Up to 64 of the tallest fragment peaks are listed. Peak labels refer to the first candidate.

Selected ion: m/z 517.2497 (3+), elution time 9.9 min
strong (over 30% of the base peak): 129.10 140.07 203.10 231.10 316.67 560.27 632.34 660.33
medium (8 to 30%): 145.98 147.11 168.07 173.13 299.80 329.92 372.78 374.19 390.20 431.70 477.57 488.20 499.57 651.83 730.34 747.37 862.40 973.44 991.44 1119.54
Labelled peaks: y_1 147.11, y_3 390.20, y_5 632.34, y_5^2 316.67, y_6 747.37, y_6^2 374.19, y_7 862.40, y_7^2 431.70, y_8 991.44, y_9 1119.54, y_9^2 560.27, y_11^2 660.33, b_2 231.10, y_1-18 129.10, y_6-17 730.34, y_8-18 973.44, a_2 203.10, KEDN(deam) internal 488.20
Hits: {"TETVKEDN(deam)NKNEK": "95%"}
Calculated monoisotopic mass: 1548.7267 Da
Precursor error: +0.3 ppm
Share of listed intensity explained: 79%
Backbone bonds with an ion: 8 of 12
Protein's organism: Trichoplusia ni
Observed mass: 1548.727 Da

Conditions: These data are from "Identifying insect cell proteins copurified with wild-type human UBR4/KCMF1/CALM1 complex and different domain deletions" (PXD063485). Sample organism: Trichoplusia ni. The protease here was trypsin. These are HCD spectra acquired on Orbitrap Exploris 480.